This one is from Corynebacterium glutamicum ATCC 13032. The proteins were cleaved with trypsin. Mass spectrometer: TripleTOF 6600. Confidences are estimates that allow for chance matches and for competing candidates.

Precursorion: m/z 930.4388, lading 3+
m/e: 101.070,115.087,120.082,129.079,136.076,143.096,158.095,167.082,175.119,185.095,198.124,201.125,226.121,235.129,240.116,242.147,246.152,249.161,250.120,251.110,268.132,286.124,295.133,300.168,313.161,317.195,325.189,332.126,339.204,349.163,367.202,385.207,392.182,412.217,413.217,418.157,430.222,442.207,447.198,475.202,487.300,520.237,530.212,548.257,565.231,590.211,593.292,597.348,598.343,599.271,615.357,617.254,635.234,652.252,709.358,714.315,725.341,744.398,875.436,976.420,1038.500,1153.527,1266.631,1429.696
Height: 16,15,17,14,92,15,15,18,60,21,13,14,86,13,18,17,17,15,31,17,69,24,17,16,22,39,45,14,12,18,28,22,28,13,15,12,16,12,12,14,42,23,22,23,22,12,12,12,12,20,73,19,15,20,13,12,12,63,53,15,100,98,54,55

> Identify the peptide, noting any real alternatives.
- STDNFSPQVPSTVYLDYMEQGIAAR [99%]

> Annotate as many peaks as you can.
imm Q at 101.070; imm F at 120.082; imm Y at 136.076; y1-NH3 at 158.095; y1 at 175.119; int GIA at 242.147; y2 at 246.152; y3-NH3 at 300.168; y3 at 317.195; int PQV at 325.189; int VPST at 385.207; int YLD at 392.182; int SPQV at 412.217; b4 at 418.157; y5 at 487.300; b5 at 565.231; y6-NH3 at 598.343; y6 at 615.357; b6-NH3 at 635.234; b6 at 652.252; y7 at 744.398; y8 at 875.436; b9 at 976.420; y9 at 1038.500; y10 at 1153.527; y11 at 1266.631; y12 at 1429.696